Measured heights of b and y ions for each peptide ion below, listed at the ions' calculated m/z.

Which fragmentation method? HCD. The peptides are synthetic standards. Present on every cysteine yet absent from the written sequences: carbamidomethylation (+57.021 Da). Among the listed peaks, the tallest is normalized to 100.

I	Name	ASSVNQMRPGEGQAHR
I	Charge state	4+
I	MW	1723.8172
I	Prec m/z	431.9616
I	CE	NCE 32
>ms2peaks
<690.831, 100>[y12 2+] <633.810, 38>[y11 2+] <569.780, 37>[y10 2+] <175.119, 19>[y1] <504.260, 15>[y9 2+]
<159.076, 14>[b2] <851.412, 12>[y8] <740.365, 10>[y13 2+] <383.215, 9>[y3] <568.295, 8>[y5]
<426.210, 7>[y8 2+] <312.178, 5>[y2] <284.651, 4>[y5 2+] <511.274, 4>[y4] <697.338, 4>[y6]
<192.111, 3>[y3 2+] <460.890, 3>[y12 3+] <754.359, 3>[y7] <783.881, 2>[y14 2+]
END

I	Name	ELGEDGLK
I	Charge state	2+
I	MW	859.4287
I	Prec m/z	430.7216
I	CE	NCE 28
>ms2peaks
<618.309, 100>[y6] <432.245, 29>[y4] <317.218, 15>[y3] <147.113, 13>[y1] <561.288, 7>[y5]
<260.197, 5>[y2] <309.658, 5>[y6 2+] <366.200, 5>[y7 2+] <243.134, 4>[b2] <731.393, 4>[y7]
END

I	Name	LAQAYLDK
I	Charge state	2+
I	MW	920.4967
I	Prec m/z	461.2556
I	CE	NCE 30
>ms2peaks
<808.420, 100>[y7] <609.324, 77>[y5] <737.383, 76>[y6] <262.140, 53>[y2] <185.128, 49>[b2]
<375.224, 41>[y3] <538.287, 40>[y4] <147.113, 20>[y1] <313.187, 10>[b3] <269.647, 5>[y4 2+]
<369.195, 5>[y6 2+] <384.224, 3>[b4] <547.287, 3>[b5]
END

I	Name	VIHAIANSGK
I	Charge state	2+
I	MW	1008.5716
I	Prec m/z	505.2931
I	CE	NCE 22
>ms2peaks
<399.217, 100>[y8 2+] <660.367, 18>[y7] <350.219, 14>[b3] <797.426, 13>[y8] <455.759, 9>[y9 2+]
<589.330, 9>[y6] <421.256, 5>[b4] <476.246, 5>[y5] <213.160, 4>[b2] <534.340, 3>[b5]
<405.209, 1>[y4]
END

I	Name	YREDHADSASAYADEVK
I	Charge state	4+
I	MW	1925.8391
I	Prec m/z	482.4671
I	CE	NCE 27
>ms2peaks
<561.288, 100>[y5] <566.736, 55>[b10 2+] <490.251, 41>[y4] <602.255, 39>[b11 2+] <724.351, 36>[y6]
<487.702, 32>[b8 2+] <523.220, 31>[b9 2+] <444.186, 21>[b7 2+] <594.252, 20>[b16 3+] <362.679, 17>[y6 2+]
<246.181, 16>[y2] <147.113, 11>[y1] <375.224, 7>[y3] <683.787, 7>[b12 2+] <281.148, 5>[y5 2+]
<795.388, 5>[y7] <351.154, 4>[b5 2+] <386.672, 4>[b6 2+] <701.300, 4>[b5] <564.241, 3>[b4]
<772.337, 3>[b6] <455.209, 1>[y13 3+] <887.364, 1>[b7] <1203.503, 1>[b11]
END

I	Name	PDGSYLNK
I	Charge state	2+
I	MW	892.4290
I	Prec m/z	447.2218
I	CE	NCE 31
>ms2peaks
<796.384, 100>[y7] <261.156, 57>[y2] <681.357, 54>[y6] <147.113, 31>[y1] <213.087, 31>[b2]
<374.240, 21>[y3] <270.108, 19>[b3] <520.204, 17>[b5] <357.140, 13>[b4] <537.303, 11>[y4]
<633.288, 8>[b6] <624.335, 7>[y5] <747.331, 3>[b7]
END

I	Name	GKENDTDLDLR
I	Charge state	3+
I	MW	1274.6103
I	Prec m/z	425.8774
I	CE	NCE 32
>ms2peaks
<288.203, 100>[y2] <403.230, 46>[y3] <631.341, 27>[y5] <175.119, 22>[y1] <516.314, 22>[y4]
<186.124, 12>[b2] <544.236, 12>[b5] <760.311, 9>[b7] <429.209, 5>[b4] <315.166, 4>[b3]
<258.661, 2>[y4 2+] <323.146, 2>[b6 2+] <732.389, 2>[y6] <645.284, 1>[b6]
END

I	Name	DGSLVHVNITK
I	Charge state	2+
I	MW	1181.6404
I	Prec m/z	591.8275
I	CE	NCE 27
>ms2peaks
<711.415, 100>[y6] <534.314, 53>[y10 2+] <810.483, 47>[y7] <260.088, 33>[b3] <248.160, 30>[y2]
<373.172, 29>[b4] <574.356, 26>[y5] <147.113, 24>[y1] <505.803, 23>[y9 2+] <935.495, 23>[b9]
<475.287, 21>[y4] <462.287, 19>[y8 2+] <822.410, 18>[b8] <405.745, 15>[y7 2+] <609.299, 15>[b6]
<472.240, 13>[b5] <708.367, 12>[b7] <1036.542, 12>[b10] <356.211, 11>[y6 2+] <923.567, 10>[y8]
<173.056, 5>[b2] <361.245, 4>[y3] <518.775, 4>[b10 2+] <1010.599, 3>[y9] <411.709, 2>[b8 2+]
END

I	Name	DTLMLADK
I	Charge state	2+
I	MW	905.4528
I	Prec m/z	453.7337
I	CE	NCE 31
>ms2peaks
<577.301, 100>[y5] <690.385, 85>[y6] <446.261, 62>[y4] <333.177, 48>[y3] <217.082, 37>[b2]
<262.140, 36>[y2] <147.113, 14>[y1] <330.166, 9>[b3] <345.696, 2>[y6 2+] <461.206, 2>[b4]
<791.433, 2>[y7]
END

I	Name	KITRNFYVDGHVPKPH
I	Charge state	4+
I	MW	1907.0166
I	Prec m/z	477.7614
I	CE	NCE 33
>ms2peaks
<253.130, 100>[y2] <156.077, 55>[y1] <478.277, 50>[y4] <239.642, 11>[y4 2+] <597.817, 10>[b10 2+]
<593.981, 9>[y15 3+] <556.286, 8>[y14 3+] <577.346, 8>[y5] <666.346, 8>[b11 2+] <381.224, 6>[y3]
<386.217, 5>[y7 2+] <444.567, 5>[b11 3+] <462.259, 5>[b7 2+] <569.306, 5>[b9 2+] <1194.627, 5>[b10]
<443.730, 3>[y8 2+] <511.793, 3>[b8 2+] <289.176, 2>[y5 2+] <357.706, 2>[y6 2+] <493.264, 2>[y9 2+]
<242.186, 1>[b2] <574.796, 1>[y10 2+] <923.510, 1>[b7]
END

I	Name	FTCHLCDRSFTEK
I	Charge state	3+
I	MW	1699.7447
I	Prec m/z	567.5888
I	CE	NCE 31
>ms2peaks
<726.822, 100>[y11 2+] <646.806, 75>[y10 2+] <777.345, 65>[y12 2+] <777.827, 39>[b12 2+] <578.277, 35>[y9 2+]
<147.113, 30>[y1] <1042.462, 16>[y8] <713.306, 15>[b11 2+] <521.735, 14>[y8 2+] <249.123, 12>[b2]
<589.247, 10>[b9 2+] <662.782, 10>[b10 2+] <1155.546, 10>[y9] <384.206, 7>[y6 2+] <659.297, 6>[b5]
<767.405, 6>[y6] <276.155, 3>[y2] <377.203, 3>[y3] <546.213, 2>[b4]
END

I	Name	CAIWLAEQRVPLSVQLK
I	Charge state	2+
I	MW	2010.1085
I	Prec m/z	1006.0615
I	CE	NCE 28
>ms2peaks
<1227.630, 100>[b10] <784.493, 93>[y7] <345.159, 74>[b3] <260.197, 55>[y2] <388.255, 48>[y3]
<531.238, 46>[b4] <1367.801, 46>[y12] <833.986, 41>[y14 2+] <232.075, 37>[b2] <574.356, 37>[y5]
<1623.868, 36>[b14] <644.323, 30>[b5] <933.009, 30>[b16 2+] <1128.562, 30>[b9] <1437.767, 28>[b12]
<1480.885, 28>[y13] <890.528, 26>[y15 2+] <487.324, 23>[y4] <1296.763, 23>[y11] <1167.721, 21>[y10]
<715.360, 20>[b6] <876.467, 20>[b15 2+] <147.113, 17>[y1] <762.903, 11>[b13 2+] <844.402, 10>[b7]
<1666.964, 10>[y14] <614.319, 9>[b10 2+] <883.561, 9>[y8] <1039.662, 9>[y9] <1524.799, 9>[b13]
<1751.926, 8>[b15] <719.387, 7>[b12 2+]
END

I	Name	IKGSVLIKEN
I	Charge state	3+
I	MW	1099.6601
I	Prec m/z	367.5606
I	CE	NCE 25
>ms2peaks
<503.282, 100>[y4] <485.308, 56>[b5] <390.198, 52>[y3] <616.366, 20>[y5] <242.186, 18>[b2]
<598.392, 12>[b6] <308.687, 10>[y5 2+] <262.103, 8>[y2] <494.295, 7>[y9 2+] <252.145, 5>[y4 2+]
<386.240, 5>[b4] <133.061, 2>[y1] <243.158, 1>[b5 2+] <299.208, 1>[b3]
END